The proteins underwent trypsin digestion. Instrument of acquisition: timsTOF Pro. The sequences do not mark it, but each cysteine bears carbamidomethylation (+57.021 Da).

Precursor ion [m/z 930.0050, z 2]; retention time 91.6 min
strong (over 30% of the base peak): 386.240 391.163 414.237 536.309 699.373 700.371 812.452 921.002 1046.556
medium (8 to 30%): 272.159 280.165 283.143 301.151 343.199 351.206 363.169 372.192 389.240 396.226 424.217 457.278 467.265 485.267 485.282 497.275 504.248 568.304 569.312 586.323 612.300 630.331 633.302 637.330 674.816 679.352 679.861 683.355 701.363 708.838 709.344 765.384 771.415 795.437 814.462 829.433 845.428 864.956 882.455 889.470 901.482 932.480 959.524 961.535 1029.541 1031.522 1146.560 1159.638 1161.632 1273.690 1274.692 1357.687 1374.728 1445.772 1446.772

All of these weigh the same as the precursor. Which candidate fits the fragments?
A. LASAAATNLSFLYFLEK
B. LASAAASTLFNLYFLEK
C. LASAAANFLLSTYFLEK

Final answer: A, LASAAATNLSFLYFLEK. Match counts for b and y ions: 16 for A, 10 for B and 9 for C.

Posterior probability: 99%
Assigned peaks: y8 (1046.56), b8 (700.37), y6 (812.45), b5 (414.24), precursor-H2O++ (921.00), y5 (699.37), a5 (386.24), y4 (536.31), y11 (1374.73), y9 (1159.64), b6-H2O (467.27), b7 (586.32), b4 (343.20), b5-H2O (396.23), int. ASAA (301.15), y7 (959.52), y3 (389.24), y12 iso1 (1446.77), b9-H2O (795.44), b7-H2O (568.30), y15-NH3++ (829.43), y10 (1273.69), b6 (485.27), b3 (272.16), y16-NH3++ (864.96), y11-NH3 (1357.69), y12 (1445.77), b10-H2O (882.46), a6 (457.28), y11-NH3++ (679.35), b11-H2O (1029.54)